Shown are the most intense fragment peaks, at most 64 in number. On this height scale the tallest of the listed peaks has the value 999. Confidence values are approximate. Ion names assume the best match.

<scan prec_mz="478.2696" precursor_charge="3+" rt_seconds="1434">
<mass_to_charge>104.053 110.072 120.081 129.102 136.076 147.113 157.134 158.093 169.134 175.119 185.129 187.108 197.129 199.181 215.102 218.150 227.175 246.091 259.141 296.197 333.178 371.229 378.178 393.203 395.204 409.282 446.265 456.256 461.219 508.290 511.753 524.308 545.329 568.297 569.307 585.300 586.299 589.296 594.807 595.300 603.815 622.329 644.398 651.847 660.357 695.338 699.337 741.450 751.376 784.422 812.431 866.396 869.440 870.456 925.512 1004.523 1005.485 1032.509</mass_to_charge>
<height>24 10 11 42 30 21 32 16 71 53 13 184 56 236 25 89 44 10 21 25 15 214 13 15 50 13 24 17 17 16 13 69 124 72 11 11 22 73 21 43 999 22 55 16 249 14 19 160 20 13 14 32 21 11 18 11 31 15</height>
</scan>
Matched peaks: 175.12 is y1 | 395.20 is y3 | 508.29 is y4 | 622.33 is y5 | 751.38 is y6 | 866.40 is y7 | 511.75 is y8 2+ | 568.30 is y9 2+ | 603.82 is y10 2+ | 660.36 is y11 2+ | 227.18 is b2 | 925.51 is b8 | 158.09 is y1-NH3 | 378.18 is y3-NH3 | 1005.49 is y8-NH3 | 594.81 is y10-H2O 2+ | 595.30 is y10-NH3 2+ | 651.85 is y11-NH3 2+ | 199.18 is a2 | 157.13 is int IA-CO | 185.13 is int IA | 456.26 is int AIRD | 136.08 is Imm-Y
Peptide matches:
1. LIAIRDENIGYR, firm, 99%
Modified residues: none
Theoretical neutral mass: 1431.7834 Da
Matched intensity: 57%
Organism: Akkermansia muciniphila

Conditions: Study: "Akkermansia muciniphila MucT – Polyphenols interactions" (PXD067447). The sample was obtained from Akkermansia muciniphila ATCC BAA-835. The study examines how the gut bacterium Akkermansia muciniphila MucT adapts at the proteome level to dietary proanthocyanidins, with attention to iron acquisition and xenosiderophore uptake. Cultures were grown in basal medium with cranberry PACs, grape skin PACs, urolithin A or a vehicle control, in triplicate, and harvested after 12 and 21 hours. Proteolysis: trypsin. Mass spectrometer Orbitrap Exploris 480, fragmentation HCD.